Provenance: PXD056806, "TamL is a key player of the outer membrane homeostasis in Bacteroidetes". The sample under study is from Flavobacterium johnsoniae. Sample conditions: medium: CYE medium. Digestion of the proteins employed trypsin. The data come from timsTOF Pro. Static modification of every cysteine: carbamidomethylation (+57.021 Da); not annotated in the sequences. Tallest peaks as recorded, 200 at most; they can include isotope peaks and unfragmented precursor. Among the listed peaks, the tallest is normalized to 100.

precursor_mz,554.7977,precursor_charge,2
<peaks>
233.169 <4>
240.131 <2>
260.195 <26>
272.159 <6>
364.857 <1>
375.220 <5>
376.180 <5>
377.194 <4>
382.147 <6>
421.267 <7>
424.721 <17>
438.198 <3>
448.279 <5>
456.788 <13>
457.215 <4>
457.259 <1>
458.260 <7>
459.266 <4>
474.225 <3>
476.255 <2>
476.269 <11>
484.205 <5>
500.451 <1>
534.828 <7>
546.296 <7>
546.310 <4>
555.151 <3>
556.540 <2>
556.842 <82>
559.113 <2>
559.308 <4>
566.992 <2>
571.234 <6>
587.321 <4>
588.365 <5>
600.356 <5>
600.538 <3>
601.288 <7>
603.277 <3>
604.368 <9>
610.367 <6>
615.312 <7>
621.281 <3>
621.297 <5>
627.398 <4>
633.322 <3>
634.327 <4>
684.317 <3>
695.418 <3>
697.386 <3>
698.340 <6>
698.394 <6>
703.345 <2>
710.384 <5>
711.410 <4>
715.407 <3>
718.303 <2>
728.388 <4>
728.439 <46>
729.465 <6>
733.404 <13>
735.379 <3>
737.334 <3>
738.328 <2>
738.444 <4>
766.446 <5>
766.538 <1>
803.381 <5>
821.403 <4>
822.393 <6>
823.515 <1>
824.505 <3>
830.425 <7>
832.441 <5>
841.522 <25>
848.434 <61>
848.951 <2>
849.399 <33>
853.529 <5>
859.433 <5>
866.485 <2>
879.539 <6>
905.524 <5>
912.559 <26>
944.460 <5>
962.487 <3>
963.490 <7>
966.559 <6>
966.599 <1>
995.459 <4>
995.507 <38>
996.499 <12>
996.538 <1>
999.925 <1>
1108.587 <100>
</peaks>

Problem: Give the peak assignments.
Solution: a2 = 233.169, y2 = 260.195, y3 = 375.220, b3 = 376.180, y7^2 = 424.721, y4-18 = 458.260, y4-18 iso1 = 459.266, y4 = 476.269, y5 = 604.368, b5-18 = 615.312, b5 = 633.322, y6-18 = 715.407, y6 = 733.404, a7 = 821.403, y7-18 = 830.425, y7 = 848.434, b7 = 849.399, b8-18 = 944.460, b8 = 962.487, y8 = 995.507, parent = 1108.587

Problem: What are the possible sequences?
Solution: LFDEKTDIK (prob. 0.99)